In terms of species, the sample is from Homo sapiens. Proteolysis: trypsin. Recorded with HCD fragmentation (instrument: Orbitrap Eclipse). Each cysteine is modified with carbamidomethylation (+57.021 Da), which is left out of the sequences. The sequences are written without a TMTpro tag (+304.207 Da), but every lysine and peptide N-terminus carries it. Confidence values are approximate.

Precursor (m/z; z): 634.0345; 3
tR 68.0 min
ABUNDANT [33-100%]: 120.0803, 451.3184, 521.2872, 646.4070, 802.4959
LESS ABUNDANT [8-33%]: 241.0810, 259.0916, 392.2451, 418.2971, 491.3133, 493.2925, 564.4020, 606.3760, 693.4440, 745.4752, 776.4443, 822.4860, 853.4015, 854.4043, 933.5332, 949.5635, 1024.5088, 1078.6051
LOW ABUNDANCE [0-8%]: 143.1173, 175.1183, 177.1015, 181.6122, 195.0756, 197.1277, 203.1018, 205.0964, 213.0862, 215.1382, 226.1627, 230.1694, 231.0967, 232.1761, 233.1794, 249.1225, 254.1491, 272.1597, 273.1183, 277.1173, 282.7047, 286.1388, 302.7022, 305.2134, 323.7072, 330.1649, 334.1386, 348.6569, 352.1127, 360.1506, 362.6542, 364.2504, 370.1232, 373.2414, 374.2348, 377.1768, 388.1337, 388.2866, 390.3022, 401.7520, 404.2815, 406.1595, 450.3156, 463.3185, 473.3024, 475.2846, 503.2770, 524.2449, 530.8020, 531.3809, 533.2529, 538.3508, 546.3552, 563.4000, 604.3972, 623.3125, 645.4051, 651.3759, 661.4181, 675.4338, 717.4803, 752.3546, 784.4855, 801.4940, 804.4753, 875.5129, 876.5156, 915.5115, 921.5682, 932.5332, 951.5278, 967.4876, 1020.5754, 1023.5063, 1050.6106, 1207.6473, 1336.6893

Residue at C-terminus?
Residue: lysine (K).

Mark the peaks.
451.3184 y(1) +K | 226.1627 y(1)^2+ | 564.4020 y(2) +L | 282.7047 y(2)^2+ | 693.4440 y(3) +E | 822.4860 y(4) +E | 951.5278 y(5) +E | 418.2971 b(1) +I | 531.3809 b(2) +L | 646.4070 b(3) +D | 745.4752 b(4) +V | 802.4959 b(5) +G | 949.5635 b(6) +F | 1078.6051 b(7) +E | 1207.6473 b(8) +E | 1336.6893 b(9) +E | 675.4338 y(3)-H2O | 804.4753 y(4)-H2O | 784.4855 b(5)-H2O | 390.3022 a(1) | 717.4803 a(4) | 921.5682 a(6) | 1050.6106 a(7) | 177.1015 int GF-CO | 205.0964 int GF | 231.0967 int EE-CO | 241.0810 int EE-H2O | 249.1225 int FE-CO | 259.0916 int EE | 277.1173 int FE | 334.1386 int GFE | 370.1232 int EEE-H2O | 388.1337 int EEE | 406.1595 int FEE | 120.0803 imm F | 305.2134 cleaved tag

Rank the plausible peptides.
ILDVGFEEELK, firm

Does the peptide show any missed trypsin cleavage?
None.